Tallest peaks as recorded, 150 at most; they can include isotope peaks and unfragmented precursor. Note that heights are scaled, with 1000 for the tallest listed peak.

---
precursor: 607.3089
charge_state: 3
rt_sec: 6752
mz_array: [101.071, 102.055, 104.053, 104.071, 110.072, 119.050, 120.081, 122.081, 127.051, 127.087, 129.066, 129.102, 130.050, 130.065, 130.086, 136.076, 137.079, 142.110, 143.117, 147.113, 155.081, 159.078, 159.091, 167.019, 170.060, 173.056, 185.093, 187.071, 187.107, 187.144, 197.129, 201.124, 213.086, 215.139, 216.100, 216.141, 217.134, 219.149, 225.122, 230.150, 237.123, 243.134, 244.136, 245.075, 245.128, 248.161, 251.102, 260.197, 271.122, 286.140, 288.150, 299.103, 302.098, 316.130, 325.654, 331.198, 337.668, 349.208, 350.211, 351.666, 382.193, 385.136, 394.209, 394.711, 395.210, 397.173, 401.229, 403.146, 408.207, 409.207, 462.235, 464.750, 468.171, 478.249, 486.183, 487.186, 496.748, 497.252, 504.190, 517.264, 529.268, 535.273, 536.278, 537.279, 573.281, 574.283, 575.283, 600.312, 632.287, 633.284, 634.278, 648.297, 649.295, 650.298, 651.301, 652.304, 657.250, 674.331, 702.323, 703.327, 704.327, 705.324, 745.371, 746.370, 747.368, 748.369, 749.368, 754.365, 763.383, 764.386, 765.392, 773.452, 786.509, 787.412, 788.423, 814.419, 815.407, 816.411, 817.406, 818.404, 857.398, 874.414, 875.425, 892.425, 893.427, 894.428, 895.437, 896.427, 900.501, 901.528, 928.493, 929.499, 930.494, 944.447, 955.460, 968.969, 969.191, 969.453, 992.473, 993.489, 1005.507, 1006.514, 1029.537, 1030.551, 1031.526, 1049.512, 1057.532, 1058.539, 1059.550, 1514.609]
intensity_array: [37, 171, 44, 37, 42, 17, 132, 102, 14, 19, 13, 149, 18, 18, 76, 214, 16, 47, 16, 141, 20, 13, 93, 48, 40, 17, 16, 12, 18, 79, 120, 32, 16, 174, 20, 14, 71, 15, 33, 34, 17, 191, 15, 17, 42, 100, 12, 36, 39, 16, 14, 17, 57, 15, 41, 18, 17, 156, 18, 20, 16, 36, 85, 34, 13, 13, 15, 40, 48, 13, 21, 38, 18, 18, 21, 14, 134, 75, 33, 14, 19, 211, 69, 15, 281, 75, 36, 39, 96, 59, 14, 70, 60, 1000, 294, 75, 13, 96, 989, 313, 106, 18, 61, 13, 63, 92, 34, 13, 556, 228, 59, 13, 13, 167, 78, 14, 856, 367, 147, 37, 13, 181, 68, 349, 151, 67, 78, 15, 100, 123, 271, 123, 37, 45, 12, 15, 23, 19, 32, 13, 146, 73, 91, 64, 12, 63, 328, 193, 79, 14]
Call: MRIGDEILEIN[+0.9840]GETTK, probability 0.99
Mods: deamidation on N11 | Elemental formula: C76H130N20O29S | Calculated monoisotopic mass: 1818.9033 Da | Source protein: Membrane-associated guanylate kinase, WW and PDZ domain-containing protein 1 (MAGI1, Q96QZ7) | Location: 1193-1208 | Neutral mass: 1818.905 Da | Order not fixed by the main ion series: M1-R2, G4-D5
Peak assignments: y1 at 147.113, y2 at 248.161, y3 at 349.208, y4 at 478.249, y5 at 535.273, y6 at 650.298, y6^2 at 325.654, y7 at 763.383, y7^2 at 382.193, y8 at 892.425, y9 at 1005.507, b2 at 288.150, b3 at 401.229, b5 at 573.281, b6 at 702.323, b6^2 at 351.666, b7 at 815.407, b7^2 at 408.207, b8 at 928.493, b8^2 at 464.750, b9 at 1057.532, b9^2 at 529.268, y1-H2O at 129.102, y1-NH3 at 130.086, y2-H2O at 230.150, y3-H2O at 331.198, y5-H2O at 517.264, y6-H2O at 632.287, y7-H2O at 745.371, y8-H2O at 874.414, b2-NH3 at 271.122, a6 at 674.331, a7 at 787.412, a8 at 900.501, a9 at 1029.537, internal-GE-CO at 159.078, internal-GD at 173.056, internal-GE at 187.071, internal-EI-CO at 215.139, internal-EI-H2O at 225.122, internal-EI at 243.134, internal-DE at 245.075, internal-IGD at 286.140, internal-GDE at 302.098, internal-N[+0.9840]GET at 403.146, immonium E at 102.055, immonium M at 104.053, internal-EI-CO M+1 at 216.141, internal-EI M+1 at 244.136, y3 M+1 at 350.211, y5 M+1 at 536.278, y5 M+2 at 537.279, b5 M+1 at 574.283, b5 M+2 at 575.283, y6 M+1 at 651.301, y6 M+2 at 652.304, b6 M+1 at 703.327, b6 M+2 at 704.327, b6 M+3 at 705.324, y7-H2O M+1 at 746.370, y7 M+1 at 764.386, y7 M+2 at 765.392, a7 M+1 at 788.423, b7 M+1 at 816.411, y8-H2O M+1 at 875.425, y8 M+1 at 893.427, y8 M+2 at 894.428, b8 M+1 at 929.499, y9 M+1 at 1006.514, b9 M+1 at 1058.539, b9 M+2 at 1059.550

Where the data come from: Organism: Homo sapiens. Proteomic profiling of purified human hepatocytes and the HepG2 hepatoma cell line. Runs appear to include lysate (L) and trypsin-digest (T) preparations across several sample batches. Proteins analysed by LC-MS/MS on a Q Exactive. Recorded for this sample: method: Q Exactive, LC-MS/MS. Proteins were cut into peptides with trypsin. Precursors were fragmented using HCD.